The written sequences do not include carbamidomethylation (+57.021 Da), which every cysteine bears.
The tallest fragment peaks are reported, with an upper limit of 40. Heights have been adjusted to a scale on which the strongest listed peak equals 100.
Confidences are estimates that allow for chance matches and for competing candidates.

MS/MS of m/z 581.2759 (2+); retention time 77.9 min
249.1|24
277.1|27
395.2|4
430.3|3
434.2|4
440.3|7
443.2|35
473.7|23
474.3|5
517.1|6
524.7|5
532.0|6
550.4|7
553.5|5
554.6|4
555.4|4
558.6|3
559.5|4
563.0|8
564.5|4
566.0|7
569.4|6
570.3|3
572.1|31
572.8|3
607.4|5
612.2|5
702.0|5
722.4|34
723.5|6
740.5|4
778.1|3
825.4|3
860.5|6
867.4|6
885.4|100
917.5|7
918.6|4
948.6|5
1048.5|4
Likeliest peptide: LYYN(+0.98)GPMFR (almost certain)
Molecular formula: C55H76N12O14S
Calculated mass: 1160.5325 Da
Error: +4.1 ppm
Bond coverage: 5 of 8
Protein match: Histidine--tRNA ligase (hisS, A6QHH3)
Residues: 104-112
Precursor neutral mass: 1160.537 Da
Ion assignments:
y4 550.4
y5 607.4
y6 722.4
y7 885.4
y7^2+ 443.2
y8 1048.5
b2 277.1
b3 440.3
b4 555.4
b5 612.2
y7-H2O 867.4
a2 249.1
parent-H2O^2+ 572.1
y6 iso1 723.5

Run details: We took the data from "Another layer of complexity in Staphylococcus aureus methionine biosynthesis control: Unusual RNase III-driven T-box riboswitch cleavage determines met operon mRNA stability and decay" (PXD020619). The sample material stems from Staphylococcus aureus subsp. aureus str. Newman. Sample conditions: strain: Newman; material: cells; medium: chemically defined medium without methionine; treatment: methionine addition after methionine deprivation; dose: 10 mM methionine; time: 240 min after methionine addition; method: Orbitrap Elite, label-free. The digest was prepared with trypsin. The data were collected using CID fragmentation. Low-resolution MS/MS; allow 0.5 m/z on fragment masses.